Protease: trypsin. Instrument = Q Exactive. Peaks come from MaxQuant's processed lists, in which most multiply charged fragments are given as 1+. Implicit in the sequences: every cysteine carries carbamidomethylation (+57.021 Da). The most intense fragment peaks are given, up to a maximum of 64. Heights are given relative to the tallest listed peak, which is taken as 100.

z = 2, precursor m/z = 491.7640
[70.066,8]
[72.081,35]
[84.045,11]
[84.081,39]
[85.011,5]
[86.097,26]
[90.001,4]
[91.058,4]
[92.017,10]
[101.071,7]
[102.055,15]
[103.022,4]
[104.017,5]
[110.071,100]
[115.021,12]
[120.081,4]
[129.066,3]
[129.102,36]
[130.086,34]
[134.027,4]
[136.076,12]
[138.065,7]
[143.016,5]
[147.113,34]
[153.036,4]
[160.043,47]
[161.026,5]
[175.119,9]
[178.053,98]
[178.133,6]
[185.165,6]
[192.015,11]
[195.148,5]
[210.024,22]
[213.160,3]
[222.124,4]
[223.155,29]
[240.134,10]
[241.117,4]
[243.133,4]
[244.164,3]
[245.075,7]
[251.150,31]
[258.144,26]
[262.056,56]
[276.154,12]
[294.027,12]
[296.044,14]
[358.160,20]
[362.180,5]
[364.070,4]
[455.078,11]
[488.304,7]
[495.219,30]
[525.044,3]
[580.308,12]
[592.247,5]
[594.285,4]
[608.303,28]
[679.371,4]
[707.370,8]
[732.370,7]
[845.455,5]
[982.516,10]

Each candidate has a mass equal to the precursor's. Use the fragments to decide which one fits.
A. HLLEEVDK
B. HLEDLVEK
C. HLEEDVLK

B (HLEDLVEK). In terms of matched b and y ions, the counts are 4 for A, 9 for B and 4 for C.

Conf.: very high
Ions assigned: 72.081 (immonium V) | 84.045 (immonium E-H2O) | 84.081 (immonium K-NH3) | 86.097 (immonium L/I) | 102.055 (immonium E) | 110.071 (immonium H) | 129.102 (y1-H2O) | 130.086 (y1-NH3) | 147.113 (y1) | 185.165 (int(LV-CO)) | 213.160 (int(LV)) | 223.155 (a2) | 243.133 (int(LE)) | 245.075 (int(ED)) | 251.150 (b2) | 258.144 (y2-H2O) | 276.154 (y2) | 358.160 (int(LED)) | 362.180 (b3-H2O) | 488.304 (y4) | 495.219 (b4) | 580.308 (a5) | 608.303 (b5) | 679.371 (a6) | 707.370 (b6) | 732.370 (y6) | 845.455 (y7) | 982.516 (precursor)